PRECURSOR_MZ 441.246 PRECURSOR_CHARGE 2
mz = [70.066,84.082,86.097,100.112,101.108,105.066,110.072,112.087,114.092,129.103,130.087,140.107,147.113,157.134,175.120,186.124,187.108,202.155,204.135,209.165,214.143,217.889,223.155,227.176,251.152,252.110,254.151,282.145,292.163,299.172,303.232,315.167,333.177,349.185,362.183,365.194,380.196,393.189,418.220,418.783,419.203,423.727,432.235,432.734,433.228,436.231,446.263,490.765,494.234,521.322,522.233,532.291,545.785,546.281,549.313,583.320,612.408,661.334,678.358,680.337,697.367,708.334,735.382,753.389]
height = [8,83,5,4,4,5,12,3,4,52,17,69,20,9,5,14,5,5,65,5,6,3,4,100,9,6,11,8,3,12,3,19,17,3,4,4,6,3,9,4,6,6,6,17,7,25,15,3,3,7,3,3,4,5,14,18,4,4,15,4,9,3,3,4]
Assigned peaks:
147.11: y1 +K
204.14: y2 +G
333.18: y3 +E
446.26: y4 +L
583.32: y5 +H
292.16: y5^2
697.37: y6 +N
349.19: y6^2
299.17: b2 +K[Propionyl]N
436.23: b3 +H
549.31: b4 +L
678.36: b5 +E
735.38: b6 +G
129.10: y1-H2O
130.09: y1-NH3
186.12: y2-H2O
187.11: y2-NH3
315.17: y3-H2O
680.34: y6-NH3
282.15: b2-NH3
418.22: b3-H2O
419.20: b3-NH3
532.29: b4-NH3
661.33: b5-NH3
157.13: a1
521.32: a4
432.73: precursor-NH3^2
223.16: internal-HL-CO
251.15: internal-HL
252.11: internal-NH
362.18: internal-HLE-H2O
365.19: internal-NHL
380.20: internal-HLE
494.23: internal-NHLE
84.08: Imm-K-NH3
86.10: Imm-L/I
101.11: Imm-K
110.07: Imm-H
Candidates:
1. K[Propionyl]NHLEGK (leaning, 70%)
2. [Propionyl]-KNHLEGK (doubtful, 20%)
Protein: Bifunctional phosphoribosylaminoimidazole carboxylase/phosphoribosylaminoimidazole succinocarboxamide synthetase (PAICS, P22234)
Position in protein: 47-53

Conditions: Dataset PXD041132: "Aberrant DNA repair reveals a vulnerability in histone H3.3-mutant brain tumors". Sample: Homo sapiens. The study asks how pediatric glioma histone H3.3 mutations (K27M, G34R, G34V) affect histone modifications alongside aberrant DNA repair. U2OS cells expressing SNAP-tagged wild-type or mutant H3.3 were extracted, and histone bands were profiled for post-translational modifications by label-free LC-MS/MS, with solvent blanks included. Sample conditions: strain: U2OS; material: cells (histone gel bands from total extract). The protein sample was treated with trypsin for digestion. MS2 spectra: HCD, acquired on Q Exactive HF.